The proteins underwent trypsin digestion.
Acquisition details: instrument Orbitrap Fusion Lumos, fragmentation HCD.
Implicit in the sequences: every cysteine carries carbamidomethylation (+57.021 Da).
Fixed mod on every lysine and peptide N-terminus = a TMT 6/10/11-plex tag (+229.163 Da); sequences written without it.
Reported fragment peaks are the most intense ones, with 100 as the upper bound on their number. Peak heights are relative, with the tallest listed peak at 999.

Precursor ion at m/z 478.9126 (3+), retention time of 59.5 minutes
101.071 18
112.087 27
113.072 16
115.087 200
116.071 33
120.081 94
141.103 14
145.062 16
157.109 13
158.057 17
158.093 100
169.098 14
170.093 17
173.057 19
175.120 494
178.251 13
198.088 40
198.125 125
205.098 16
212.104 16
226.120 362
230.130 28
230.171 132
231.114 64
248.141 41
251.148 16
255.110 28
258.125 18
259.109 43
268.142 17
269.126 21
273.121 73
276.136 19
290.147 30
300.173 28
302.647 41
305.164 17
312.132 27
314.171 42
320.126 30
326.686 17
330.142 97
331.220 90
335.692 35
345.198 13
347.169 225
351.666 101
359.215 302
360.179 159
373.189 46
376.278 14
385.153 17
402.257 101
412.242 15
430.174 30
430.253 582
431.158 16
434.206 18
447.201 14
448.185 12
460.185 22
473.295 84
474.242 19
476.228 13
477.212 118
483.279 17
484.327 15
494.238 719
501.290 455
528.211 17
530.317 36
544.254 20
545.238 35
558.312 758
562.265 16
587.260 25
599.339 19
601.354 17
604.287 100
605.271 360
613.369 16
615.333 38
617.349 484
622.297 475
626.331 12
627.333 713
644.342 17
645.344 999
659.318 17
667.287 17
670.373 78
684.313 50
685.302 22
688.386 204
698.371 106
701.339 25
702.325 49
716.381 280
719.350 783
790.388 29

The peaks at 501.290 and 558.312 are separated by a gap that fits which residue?
The step is 57.022; glycine (G) has residue mass 57.021 and matches it.

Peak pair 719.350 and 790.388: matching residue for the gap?
Measured gap 71.038 versus residue mass 71.037: a match to alanine (A).

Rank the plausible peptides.
EAAGSAPQFGDR - 99%

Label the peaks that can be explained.
* 101.07 = imm Q
* 112.09 = imm R-NH3
* 120.08 = imm F
* 141.10 = internal AP-CO
* 145.06 = internal GS
* 157.11 = y1-H2O
* 158.09 = y1-NH3
* 169.10 = internal AP
* 173.06 = internal GD
* 175.12 = y1
* 198.13 = internal PQ-CO
* 205.10 = internal FG
* 226.12 = internal PQ
* 230.17 = cleaved tag
* 248.14 = internal QF-CO
* 273.12 = y2-NH3
* 276.14 = internal QF
* 290.15 = y2
* 302.65 = y5-H2O^2
* 320.13 = internal FGD
* 330.14 = y3-NH3
* 331.22 = a1
* 347.17 = y3
* 351.67 = y6-NH3^2
* 359.22 = b1
* 360.18 = y6^2
* 373.19 = internal PQF
* 402.26 = a2
* 412.24 = b2-H2O
* 430.25 = b2
* 448.19 = internal QFGD
* 473.30 = a3
* 476.23 = y4-H2O
* 477.21 = y4-NH3
* 483.28 = b3-H2O
* 494.24 = y4
* 501.29 = b3
* 530.32 = a4
* 545.24 = internal PQFGD
* 558.31 = b4
* 604.29 = y5-H2O
* 605.27 = y5-NH3
* 617.35 = a5
* 622.30 = y5
* 627.33 = b5-H2O
* 645.34 = b5
* 688.39 = a6
* 698.37 = b6-H2O
* 701.34 = y6-H2O
* 702.33 = y6-NH3
* 716.38 = b6
* 719.35 = y6
* 790.39 = y7

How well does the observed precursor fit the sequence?
Since the calculated m/z is 478.9107, the error works out to +4.0 ppm.

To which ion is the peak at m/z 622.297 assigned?
The signal at m/z 622.297 is annotated y5: the last 5 residues (QFGDR), charge 1+.

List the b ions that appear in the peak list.
b1, b2, b3, b4, b5 and b6.

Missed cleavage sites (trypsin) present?
No, none.